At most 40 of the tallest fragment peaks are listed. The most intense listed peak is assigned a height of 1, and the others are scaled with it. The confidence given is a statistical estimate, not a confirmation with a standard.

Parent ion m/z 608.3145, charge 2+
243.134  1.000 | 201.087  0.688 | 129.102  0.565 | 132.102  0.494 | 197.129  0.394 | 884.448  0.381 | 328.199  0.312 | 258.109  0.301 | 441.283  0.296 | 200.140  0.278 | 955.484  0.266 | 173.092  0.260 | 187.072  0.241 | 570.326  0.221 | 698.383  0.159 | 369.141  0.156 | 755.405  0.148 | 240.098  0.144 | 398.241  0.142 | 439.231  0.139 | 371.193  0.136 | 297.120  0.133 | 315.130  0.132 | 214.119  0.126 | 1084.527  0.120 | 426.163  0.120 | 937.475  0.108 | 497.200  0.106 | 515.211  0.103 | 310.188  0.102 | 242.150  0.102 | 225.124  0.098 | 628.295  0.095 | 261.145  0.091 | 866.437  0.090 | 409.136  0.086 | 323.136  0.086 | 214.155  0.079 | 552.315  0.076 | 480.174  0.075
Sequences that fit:
- AKQIEQGEAEL | 99%
Modifications: none; Precursor mass error: +0.1 ppm; Share of listed intensity explained: 75%; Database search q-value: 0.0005; Taxon: Caenorhabditis elegans; Measured neutral mass: 1214.614 Da
Annotated peaks:
243.134  1.000 (y2-H2O) | 201.087  0.688 (EA internal) | 129.102  0.565 (unassigned) | 132.102  0.494 (y1) | 197.129  0.394 (unassigned) | 884.448  0.381 (b8) | 328.199  0.312 (b3) | 258.109  0.301 (EQ internal) | 441.283  0.296 (b4) | 200.140  0.278 (b2) | 955.484  0.266 (b9) | 173.092  0.260 (EA-CO internal) | 187.072  0.241 (GE internal) | 570.326  0.221 (b5) | 698.383  0.159 (b6) | 369.141  0.156 (unassigned) | 755.405  0.148 (b7) | 240.098  0.144 (EQ-H2O internal) | 398.241  0.142 (unassigned) | 439.231  0.139 (unassigned) | 371.193  0.136 (QIE internal) | 297.120  0.133 (EQG-H2O internal) | 315.130  0.132 (EQG internal) | 214.119  0.126 (unassigned) | 1084.527  0.120 (b10) | 426.163  0.120 (unassigned) | 937.475  0.108 (b9-H2O) | 497.200  0.106 (unassigned) | 515.211  0.103 (unassigned) | 310.188  0.102 (b3-H2O) | 242.150  0.102 (QI internal) | 225.124  0.098 (unassigned) | 628.295  0.095 (y6-H2O) | 261.145  0.091 (y2) | 866.437  0.090 (b8-H2O) | 409.136  0.086 (unassigned) | 323.136  0.086 (unassigned) | 214.155  0.079 (QI-CO internal) | 552.315  0.076 (b5-H2O) | 480.174  0.075 (unassigned)

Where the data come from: Taxonomy: Caenorhabditis elegans. Conditions of this sample: strain: syp-4::ha(ie29); gfp::cosa-1(meIs8); genotype: HA-tagged SYP-4, GFP-tagged COSA-1; material: meiotic nuclei from germline; time: young adult (48 hours after L1); medium: peptone-enriched nematode growth medium with E. coli OP50; treatment: bait: anti-HA antibody (SYP-4::HA); extract: anti-HA immunoprecipitation, in-gel digestion. Proteolytic enzyme: chymotrypsin.